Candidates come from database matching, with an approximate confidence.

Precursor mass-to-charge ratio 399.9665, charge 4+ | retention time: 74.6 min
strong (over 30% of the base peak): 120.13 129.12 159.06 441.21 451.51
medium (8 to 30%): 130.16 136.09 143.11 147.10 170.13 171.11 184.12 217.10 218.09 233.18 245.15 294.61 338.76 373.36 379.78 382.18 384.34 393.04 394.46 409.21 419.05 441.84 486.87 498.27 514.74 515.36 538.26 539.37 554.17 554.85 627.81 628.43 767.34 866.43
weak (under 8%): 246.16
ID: NMPFLKVDKDYVK
ID confidence: 99%
Monoisotopic mass: 1595.8382 Da | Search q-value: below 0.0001 | Taxon: Mus musculus | Measured neutral mass: 1595.837 Da | Order not fixed by the main ion series: N1-P3, F4-L5, D8-D10, Y11-V12
Peak labels: y1 +K = 147.10; y3 +YV = 409.21; y6 +DKD = 767.34; y6^2 = 384.34; y7 +V = 866.43; y8^2 +K = 498.27; y10^2 +FL = 627.81; y10^3 = 419.05; y1-18 = 129.12; y11^3 or b11^3 = 451.51; imm(F) = 120.13; imm(Y) = 136.09

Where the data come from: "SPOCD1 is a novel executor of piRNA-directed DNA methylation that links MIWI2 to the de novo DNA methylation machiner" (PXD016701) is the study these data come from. Sample species: Mus musculus. The study asks how the piRNA-guided protein MIWI2 directs de novo DNA methylation of young transposable elements in male foetal germ cells. Anti-HA affinity purifications from foetal testes of mice carrying HA-tagged SPOCD1 were compared with the same purification from wild-type testes to find SPOCD1-associated proteins, with lysates treated with benzonase. Experimental condition: material: foetal testis; time: embryonic day 16.5; genotype: Spocd1 HA-tagged (Spocd1HA/+); treatment: benzonase; extract: anti-HA immunoprecipitation. Digestion enzyme: trypsin. The measurements used Orbitrap Fusion Lumos as the mass spectrometer and HCD for fragmentation. Fragment tolerance: 0.5 m/z.